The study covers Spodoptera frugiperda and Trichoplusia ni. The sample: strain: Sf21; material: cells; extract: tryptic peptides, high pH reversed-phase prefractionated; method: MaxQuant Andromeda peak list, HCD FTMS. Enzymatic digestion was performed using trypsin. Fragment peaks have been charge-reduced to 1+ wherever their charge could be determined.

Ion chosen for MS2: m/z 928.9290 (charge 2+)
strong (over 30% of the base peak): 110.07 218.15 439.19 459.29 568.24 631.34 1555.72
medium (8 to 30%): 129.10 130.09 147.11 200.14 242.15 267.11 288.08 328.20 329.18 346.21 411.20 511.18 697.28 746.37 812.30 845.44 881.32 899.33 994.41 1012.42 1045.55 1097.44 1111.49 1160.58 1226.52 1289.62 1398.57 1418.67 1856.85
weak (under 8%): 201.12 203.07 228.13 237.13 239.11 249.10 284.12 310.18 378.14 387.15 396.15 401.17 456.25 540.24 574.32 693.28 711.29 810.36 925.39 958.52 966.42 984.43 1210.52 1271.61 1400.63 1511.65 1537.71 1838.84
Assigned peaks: 147.11 = y1, 218.15 = y2, 346.21 = y3, 459.29 = y4, 574.32 = y5, 631.34 = y6, 746.37 = y7, 845.44 = y8, 958.52 = y9, 1045.55 = y10, 1160.58 = y11, 1289.62 = y12, 1418.67 = y13, 1555.72 = y14, 203.07 = b2, 439.19 = b4, 568.24 = b5, 697.28 = b6, 812.30 = b7, 899.33 = b8, 1012.42 = b9, 1111.49 = b10, 1226.52 = b11, 1398.57 = b13, 1511.65 = b14, 129.10 = y1-H2O, 130.09 = y1-NH3, 200.14 = y2-H2O, 201.12 = y2-NH3, 328.20 = y3-H2O, 329.18 = y3-NH3, 1271.61 = y12-H2O, 1537.71 = y14-H2O, 284.12 = b3-H2O, 881.32 = b8-H2O, 994.41 = b9-H2O, 411.20 = a4, 540.24 = a5, 984.43 = a9, 1856.85 = precursor, 237.13 = VH internal, 239.11 = HE-CO internal, 242.15 = LQ internal, 249.10 = HE-H2O internal, 267.11 = HE internal, 288.08 = DGD internal, 378.14 = HEE-H2O internal, 387.15 = VDGD internal, 396.15 = HEE internal, 401.17 = DGDL internal, 511.18 = HEED internal, 110.07 = Imm-H
Proposed sequence: DSVHEEDSLVDGDLQAK
Reliability: 0.99
Alternatives: nothing close
Molecular formula: C76H121N21O33
Monoisotopic mass: 1855.8436 Da
Precursor mass error: -0.1 ppm
Intensity explained: 93%
Protein: Peroxisomal biogenesis factor 3 (LOC118277924, A0A9R0DGT5)
Organism: Spodoptera frugiperda
Precursor neutral mass: 1855.843 Da
Order not shown by the fragments: D1-S2